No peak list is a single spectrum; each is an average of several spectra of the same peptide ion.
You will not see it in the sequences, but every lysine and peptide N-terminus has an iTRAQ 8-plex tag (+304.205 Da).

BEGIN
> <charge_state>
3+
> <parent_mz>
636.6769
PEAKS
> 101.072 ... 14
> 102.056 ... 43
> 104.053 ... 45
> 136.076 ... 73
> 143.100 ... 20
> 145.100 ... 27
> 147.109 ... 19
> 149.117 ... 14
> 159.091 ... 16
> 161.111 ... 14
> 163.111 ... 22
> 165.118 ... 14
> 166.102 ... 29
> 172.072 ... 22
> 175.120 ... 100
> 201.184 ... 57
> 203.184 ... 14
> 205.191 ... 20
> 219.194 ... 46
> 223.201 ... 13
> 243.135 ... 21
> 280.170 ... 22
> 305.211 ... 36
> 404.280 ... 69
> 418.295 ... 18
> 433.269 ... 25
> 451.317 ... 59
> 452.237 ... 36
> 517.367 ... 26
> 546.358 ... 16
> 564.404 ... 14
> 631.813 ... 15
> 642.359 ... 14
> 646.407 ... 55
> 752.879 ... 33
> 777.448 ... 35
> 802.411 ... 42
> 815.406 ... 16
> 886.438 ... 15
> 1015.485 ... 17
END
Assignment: VLEMVEAGSELRDR
How sure: near certain, 99%
Modifications: only the fixed ones
Monoisotopic mass: 1907.0089 Da
Cleavages seen: 7 of 13
Protein match: 2-amino-3-ketobutyrate coenzyme A ligase (kbl, P0AB77)
Residues: 288-301
Residues whose order the peaks leave open: V5-E6, A7-E10, L11-D13
Labelled peaks: 175.12 = y1+, 280.17 = y4++, 452.24 = y8++, 631.81 = y11++, 752.88 = y13++, 404.28 = b1+, 517.37 = b2+, 646.41 = b3+, 777.45 = b4+, 815.41 = y7-NH3+, 886.44 = y8-NH3+, 1015.49 = y9-NH3+, 243.14 = LE internal, 102.06 = imm. E, 104.05 = imm. M, 305.21 = intact tag

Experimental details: The sample is from Escherichia coli. Spectra were acquired by HCD fragmentation.